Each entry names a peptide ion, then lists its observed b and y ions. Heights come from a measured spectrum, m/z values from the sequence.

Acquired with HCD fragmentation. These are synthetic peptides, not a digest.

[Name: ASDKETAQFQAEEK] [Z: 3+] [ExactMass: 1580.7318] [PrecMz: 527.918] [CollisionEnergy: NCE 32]
MZ  intensity  Annotation
147.113  15  y1
159.076  17  b2
276.155  26  y2
302.650  7  y5(2+)
316.648  2  b6(2+)
352.167  10  b7(2+)
376.185  8  y6(2+)
402.198  8  b4
405.198  16  y3
416.196  7  b8(2+)
476.235  82  y4
489.730  2  b9(2+)
531.241  15  b5
604.294  46  y5
632.289  49  b6
654.825  8  y11(2+)
703.326  51  b7
712.339  13  y12(2+)
751.362  100  y6
755.855  10  y13(2+)
831.384  32  b8
879.421  21  y7
950.458  10  y8
978.453  6  b9
1051.505  9  y9
1180.548  7  y10
$$$$

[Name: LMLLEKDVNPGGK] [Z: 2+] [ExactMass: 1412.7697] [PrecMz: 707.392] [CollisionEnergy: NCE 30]
MZ  intensity  Annotation
147.113  3  y1
204.134  4  y2
245.132  47  b2
261.156  8  y3
358.216  100  b3
471.300  2  b4
471.770  1  b8(2+)
472.251  3  y5
528.788  11  y10(2+)
585.330  16  y11(2+)
600.343  2  b5
650.850  7  y12(2+)
814.442  18  y8
843.464  2  b7
943.484  37  y9
1056.576  38  b9
1169.652  20  y11
1300.693  2  y12
$$$$

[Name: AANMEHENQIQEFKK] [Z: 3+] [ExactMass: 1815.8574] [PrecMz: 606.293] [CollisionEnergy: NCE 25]
MZ  intensity  Annotation
143.081  19  b2
147.113  4  y1
257.124  11  b3
422.276  4  y3
513.209  19  b9(2+)
551.319  7  y4
650.836  15  y10(2+)
679.377  30  y5
715.357  22  y11(2+)
780.877  30  y12(2+)
792.461  11  y6
837.899  100  y13(2+)
873.417  15  y14(2+)
1025.411  11  b9
$$$$

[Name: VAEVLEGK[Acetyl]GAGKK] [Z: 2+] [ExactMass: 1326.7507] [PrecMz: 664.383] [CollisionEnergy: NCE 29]
MZ  intensity  Annotation
147.113  13  y1
171.113  45  b2
275.208  4  y2
300.155  84  b3
332.229  10  y3
399.224  32  b4
403.266  5  y4
408.732  1  y8(2+)
460.288  20  y5
465.274  11  y9(2+)
512.308  12  b5
514.809  24  y10(2+)
579.330  50  y11(2+)
614.848  48  y12(2+)
630.393  8  y6
641.350  7  b6
687.415  70  y7
698.372  3  b7
816.457  79  y8
868.477  3  b8
925.499  1  b9
929.541  100  y9
996.536  2  b10
1028.610  33  y10
1157.652  23  y11
1181.652  1  b12
1228.690  5  y12
$$$$

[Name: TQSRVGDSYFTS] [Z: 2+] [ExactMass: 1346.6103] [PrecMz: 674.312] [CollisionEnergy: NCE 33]
MZ  intensity  Annotation
106.050  5  y1
207.098  70  y2
230.114  14  b2
317.146  1  b3
354.166  5  y3
372.685  2  b7(2+)
416.201  7  b8(2+)
473.247  9  b4
497.733  6  b9(2+)
571.267  4  b10(2+)
572.315  4  b5
621.791  6  b11(2+)
629.337  3  b6
744.363  41  b7
831.396  43  b8
994.459  100  b9
1031.479  1  y9
1118.511  12  y10
1141.527  45  b10
$$$$

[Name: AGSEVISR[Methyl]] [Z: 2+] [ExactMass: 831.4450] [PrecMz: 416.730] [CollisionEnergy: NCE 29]
MZ  intensity  Annotation
129.066  15  b2
189.135  21  y1
216.098  11  b3
244.663  2  y4(2+)
276.167  28  y2
345.140  5  b4
389.251  91  y3
444.209  2  b5
488.319  100  y4
617.362  35  y5
704.394  31  y6
761.415  25  y7
$$$$

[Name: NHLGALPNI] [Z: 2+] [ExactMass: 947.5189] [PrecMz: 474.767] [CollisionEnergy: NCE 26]
MZ  intensity  Annotation
132.102  15  y1
246.145  6  y2
252.109  8  b2
343.198  54  y3
352.198  6  b7(2+)
365.193  7  b3
409.219  2  b8(2+)
422.215  2  b4
456.282  3  y4
493.252  30  b5
606.336  100  b6
703.389  4  b7
817.432  26  b8
$$$$

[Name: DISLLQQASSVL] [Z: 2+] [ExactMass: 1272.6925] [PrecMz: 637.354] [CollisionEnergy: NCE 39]
MZ  intensity  Annotation
132.102  79  y1
229.118  100  b2
231.170  33  y2
316.150  63  b3
429.234  52  b4
542.318  32  b5
670.377  12  b6
798.436  16  b7
869.473  9  b8
$$$$

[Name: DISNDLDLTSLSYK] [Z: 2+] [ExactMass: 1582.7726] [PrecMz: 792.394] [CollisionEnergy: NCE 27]
MZ  intensity  Annotation
147.113  6  y1
229.118  48  b2
310.176  11  y2
316.150  15  b3
397.208  32  y3
430.193  10  b4
510.292  10  y4
545.220  32  b5
597.324  35  y5
634.822  1  y11(2+)
658.304  11  b6
678.338  11  y12(2+)
698.372  46  y6
773.331  6  b7
811.456  41  y7
886.415  5  b8
926.483  100  y8
987.463  2  b9
1039.567  43  y9
1154.594  41  y10
1268.637  24  y11
1355.669  54  y12
$$$$

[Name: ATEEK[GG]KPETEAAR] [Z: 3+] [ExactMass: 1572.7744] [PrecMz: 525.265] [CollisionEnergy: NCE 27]
MZ  intensity  Annotation
173.092  38  b2
317.193  9  y3
387.193  17  y7(2+)
446.236  14  y4
547.283  22  y5
572.309  12  y9(2+)
636.831  23  y10(2+)
676.326  6  y6
701.352  100  y11(2+)
751.876  22  y12(2+)
773.379  33  y7
801.410  11  b6
$$$$

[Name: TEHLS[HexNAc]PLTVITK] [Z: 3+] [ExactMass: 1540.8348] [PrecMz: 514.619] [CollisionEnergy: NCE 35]
MZ  intensity  Annotation
147.113  31  y1
248.160  56  y2
361.245  26  y3
368.156  100  b3
460.313  6  y4
481.241  20  b4
561.361  17  y5
591.306  5  b9(2+)
771.497  35  y7
$$$$

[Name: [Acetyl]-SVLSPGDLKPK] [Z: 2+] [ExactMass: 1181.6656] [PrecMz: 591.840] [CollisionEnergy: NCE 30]
MZ  intensity  Annotation
147.113  2  y1
229.118  34  b2
244.166  19  y2
329.200  1  y6(2+)
342.202  58  b3
372.261  8  y3
377.727  33  y7(2+)
421.243  19  y8(2+)
429.234  24  b4
477.785  6  y9(2+)
485.345  9  y4
527.319  3  y10(2+)
600.372  2  y5
657.393  9  y6
754.446  100  y7
841.478  80  y8
954.562  20  y9
$$$$

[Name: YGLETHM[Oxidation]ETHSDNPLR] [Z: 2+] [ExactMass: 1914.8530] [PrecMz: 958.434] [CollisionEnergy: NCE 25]
MZ  intensity  Annotation
175.119  17  y1
385.256  28  y3
463.219  13  b4
499.299  100  y4
614.326  9  y5
676.804  24  y11(2+)
701.358  25  y6
727.328  58  y12(2+)
791.849  29  y13(2+)
838.417  23  y7
848.361  9  b7
876.902  8  y15(2+)
939.464  21  y8
977.403  13  b8
1068.507  23  y9
1078.451  12  b9
1215.542  32  y10
1352.601  18  y11
1417.569  42  b12
1453.649  12  y12
1531.612  13  b13
$$$$